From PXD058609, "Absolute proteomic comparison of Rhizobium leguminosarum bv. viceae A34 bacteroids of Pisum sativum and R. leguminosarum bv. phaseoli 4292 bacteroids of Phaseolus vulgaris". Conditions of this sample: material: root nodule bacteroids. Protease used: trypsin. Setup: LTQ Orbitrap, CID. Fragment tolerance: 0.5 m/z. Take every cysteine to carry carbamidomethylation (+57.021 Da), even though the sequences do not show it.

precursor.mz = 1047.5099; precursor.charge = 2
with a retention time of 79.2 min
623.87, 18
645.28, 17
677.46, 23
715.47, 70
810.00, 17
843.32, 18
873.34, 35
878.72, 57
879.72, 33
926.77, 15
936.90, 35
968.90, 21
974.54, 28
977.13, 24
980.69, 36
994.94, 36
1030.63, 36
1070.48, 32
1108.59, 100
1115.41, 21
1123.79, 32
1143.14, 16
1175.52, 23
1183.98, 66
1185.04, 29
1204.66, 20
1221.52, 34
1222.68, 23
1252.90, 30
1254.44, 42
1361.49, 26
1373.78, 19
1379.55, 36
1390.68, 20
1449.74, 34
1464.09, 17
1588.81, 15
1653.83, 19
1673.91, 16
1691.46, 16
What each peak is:
ion	m/z
y7	715.47
y10 +ETY	1108.59
y11 +I	1221.52
y13 +EV	1449.74
b6	645.28
b8 +EV	873.34
b10 +IE	1115.41
b12 +TY	1379.55
b18++	994.94
y11-NH3	1204.66
b12-H2O	1361.49
y11 13C	1222.68
Top hit: MVDDAIEVIETYPDVARAS
ID confidence: fairly high, 90%
Bonds covered: 6 of 18; Measured neutral mass: 2093.005 Da